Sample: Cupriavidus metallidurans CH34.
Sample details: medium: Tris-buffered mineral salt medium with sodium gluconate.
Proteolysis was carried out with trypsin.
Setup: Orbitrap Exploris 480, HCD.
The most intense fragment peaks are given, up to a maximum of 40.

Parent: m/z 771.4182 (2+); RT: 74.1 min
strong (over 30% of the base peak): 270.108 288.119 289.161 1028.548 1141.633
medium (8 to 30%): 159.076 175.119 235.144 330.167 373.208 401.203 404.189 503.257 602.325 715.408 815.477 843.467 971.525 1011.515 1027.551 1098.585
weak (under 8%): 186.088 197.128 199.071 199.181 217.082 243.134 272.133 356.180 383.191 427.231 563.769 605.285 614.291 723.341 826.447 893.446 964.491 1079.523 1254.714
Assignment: ASEILGQQIVVDNR (prob. 99%)
PTMs: none
Formula: C65H112N20O23
Intensity explained: 83%
Bonds covered: 12 of 13
Protein match: Extra-cytoplasmic solute receptor (Bug) (bug, Q1LEX3)
Organism: Cupriavidus metallidurans
Residues the ladder does not order: A1-S2
Labelled peaks:
- 159.076: b2+
- 175.119: y1+
- 186.088: int GQ
- 199.071: int SE-H2O
- 217.082: int SE
- 243.134: int EI
- 270.108: b3-H2O+
- 272.133: y2-NH3+
- 288.119: b3+
- 289.161: y2+
- 330.167: int SEI
- 373.208: a4+
- 383.191: b4-H2O+
- 401.203: b4+
- 404.189: y3+
- 427.231: int LGQQ
- 503.257: y4+
- 602.325: y5+
- 715.408: y6+
- 826.447: y7-NH3+
- 843.467: y7+
- 971.525: y8+
- 1011.515: y9-NH3+
- 1028.548: y9+
- 1141.633: y10+
- 1254.714: y11+